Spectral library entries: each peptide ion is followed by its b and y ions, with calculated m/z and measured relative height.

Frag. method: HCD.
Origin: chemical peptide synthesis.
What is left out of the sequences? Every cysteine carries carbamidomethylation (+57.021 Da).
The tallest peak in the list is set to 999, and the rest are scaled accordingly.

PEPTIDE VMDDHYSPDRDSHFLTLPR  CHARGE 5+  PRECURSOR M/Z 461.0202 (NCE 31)
175.119  93 (y1)
231.116  11 (b2)
272.172  227 (y2)
385.256  148 (y3)
442.261  49 (y7++)
485.256  22 (y12+++)
485.777  32 (y8++)
486.303  999 (y4)
543.291  12 (y9++)
568.622  35 (y14+++)
598.229  10 (b5)
599.388  523 (y5)
614.308  85 (y15+++)
621.341  40 (y10++)
652.650  41 (y16+++)
690.992  112 (y17+++)
709.786  28 (b12++)
727.381  80 (y12++)
746.456  164 (y6)
770.897  145 (y13++)
778.315  20 (b13++)
852.429  137 (y14++)

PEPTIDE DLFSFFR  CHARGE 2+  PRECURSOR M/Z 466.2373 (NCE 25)
175.119  24 (y1)
229.118  325 (b2)
322.187  39 (y2)
352.182  106 (y5++)
376.187  42 (b3)
408.724  6 (y6++)
463.219  11 (b4)
469.256  147 (y3)
556.288  585 (y4)
703.356  999 (y5)

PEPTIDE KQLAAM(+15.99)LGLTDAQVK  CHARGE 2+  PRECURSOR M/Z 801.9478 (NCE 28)
147.113  436 (y1)
246.181  481 (y2)
257.161  273 (b2)
370.245  294 (b3)
374.240  223 (y3)
441.282  425 (b4)
445.277  773 (y4)
512.319  316 (b5)
560.304  254 (y5)
579.813  260 (b11++)
615.332  412 (b12++)
659.354  267 (b6)
661.352  455 (y6)
673.871  133 (y13++)
679.361  245 (b13++)
728.895  630 (b14++)
737.900  355 (y14++)
772.439  320 (b7)
774.436  250 (y7)
831.457  999 (y8)
942.544  319 (b9)
944.541  392 (y9)
1043.592  254 (b10)
1091.577  451 (y10)
1158.619  352 (b11)
1162.614  675 (y11)
1229.656  161 (b12)
1233.651  789 (y12)
1346.735  762 (y13)
1357.714  358 (b13)
1456.783  166 (b14)

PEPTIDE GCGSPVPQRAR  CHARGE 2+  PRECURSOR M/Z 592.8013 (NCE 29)
175.119  999 (y1)
218.059  941 (b2)
275.081  348 (b3)
314.188  357 (y5++)
362.113  347 (b4)
412.248  469 (y7++)
455.764  384 (y8++)
484.275  518 (y9++)
558.234  407 (b6)
627.369  976 (y5)
823.490  811 (y7)
1010.484  431 (b10)

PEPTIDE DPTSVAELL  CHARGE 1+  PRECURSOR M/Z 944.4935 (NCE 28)
132.102  10 (y1)
213.087  31 (b2)
245.186  46 (y2)
314.135  152 (b3)
374.229  13 (y3)
401.167  228 (b4)
445.266  21 (y4)
500.235  280 (b5)
544.334  24 (y5)
571.272  738 (b6)
700.315  999 (b7)
813.399  493 (b8)

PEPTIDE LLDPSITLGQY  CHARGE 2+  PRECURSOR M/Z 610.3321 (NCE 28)
182.081  999 (y1)
227.175  283 (b2)
310.140  198 (y2)
342.202  448 (b3)
367.161  362 (y3)
480.245  156 (y4)
526.287  222 (b5)
581.293  675 (y5)
639.371  698 (b6)
694.377  40 (y6)
740.419  485 (b7)
853.503  345 (b8)
878.462  265 (y8)
910.524  155 (b9)
993.489  90 (y9)
1038.583  314 (b10)

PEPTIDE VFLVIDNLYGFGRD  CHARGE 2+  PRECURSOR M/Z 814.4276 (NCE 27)
247.144  894 (b2)
290.146  30 (y2)
347.167  212 (y3)
360.228  999 (b3)
459.297  320 (b4)
494.236  89 (y4)
551.257  394 (y5)
572.381  61 (b5)
585.283  22 (y10++)
634.817  17 (y11++)
687.408  24 (b6)
691.359  46 (y12++)
714.321  384 (y6)
747.909  4 (b13++)
764.893  9 (y13++)
801.451  34 (b7)
827.405  95 (y7)
914.535  53 (b8)
941.448  217 (y8)
1056.474  513 (y9)
1077.598  12 (b9)
1134.619  5 (b10)
1169.559  749 (y10)
1268.627  329 (y11)
1281.688  4 (b11)
1381.711  187 (y12)
1528.779  11 (y13)

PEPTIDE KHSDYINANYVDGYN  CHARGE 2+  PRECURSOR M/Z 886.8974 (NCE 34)
133.061  999 (y1)
266.161  355 (b2)
296.124  571 (y2)
353.146  76 (y3)
353.193  129 (b3)
429.709  128 (b7++)
465.227  233 (b8++)
468.173  47 (y4)
522.249  524 (b9++)
567.241  78 (y5)
603.781  397 (b10++)
631.283  275 (b5)
653.315  58 (b11++)
710.828  37 (b12++)
730.304  114 (y6)
739.339  66 (b13++)
744.367  434 (b6)
858.410  237 (b7)
915.384  81 (y8)
929.448  317 (b8)
1043.490  620 (b9)
1206.554  357 (b10)
1305.622  141 (b11)
1420.649  24 (b12)

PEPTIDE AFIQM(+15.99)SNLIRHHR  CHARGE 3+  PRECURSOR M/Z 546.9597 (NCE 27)
175.119  64 (y1)
219.113  325 (b2)
225.122  15 (y3++)
332.197  46 (b3)
460.255  19 (b4)
473.278  29 (y7++)
516.794  126 (y8++)
590.312  397 (y9++)
654.341  999 (y10++)
664.351  16 (b11++)
710.883  811 (y11++)
784.417  34 (y12++)

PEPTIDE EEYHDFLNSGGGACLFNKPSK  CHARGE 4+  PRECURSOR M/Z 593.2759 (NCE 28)
147.113  262 (y1)
234.145  999 (y2)
259.092  58 (b2)
331.198  229 (y3)
360.706  36 (y6++)
417.248  61 (y7++)
441.556  189 (y13+++)
459.293  47 (y4)
497.263  148 (y8++)
532.781  64 (y9++)
561.292  307 (y10++)
566.287  59 (y16+++)
573.336  105 (y5)
589.803  753 (y11++)
618.314  937 (y12++)
661.830  812 (y13++)
718.851  456 (y14++)
821.310  207 (b6)
833.488  86 (y7)
906.441  60 (y17++)
934.394  165 (b7)
993.519  64 (y8)

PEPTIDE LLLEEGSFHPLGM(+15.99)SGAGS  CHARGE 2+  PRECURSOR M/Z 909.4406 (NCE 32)
106.050  15 (y1)
163.071  64 (y2)
227.175  999 (b2)
234.108  17 (y3)
291.130  16 (y4)
340.259  127 (b3)
378.162  51 (y5)
469.302  65 (b4)
525.197  14 (y6)
582.219  45 (y7)
598.345  15 (b5)
695.303  19 (y8)
792.356  341 (y9)
889.467  12 (b8)
929.415  56 (y10)
1026.526  108 (b9)
1076.483  32 (y11)
1163.515  55 (y12)
1220.536  163 (y13)
1236.662  55 (b11)
1293.684  30 (b12)
1349.579  114 (y14)
1440.719  26 (b13)
1478.622  139 (y15)
1591.706  97 (y16)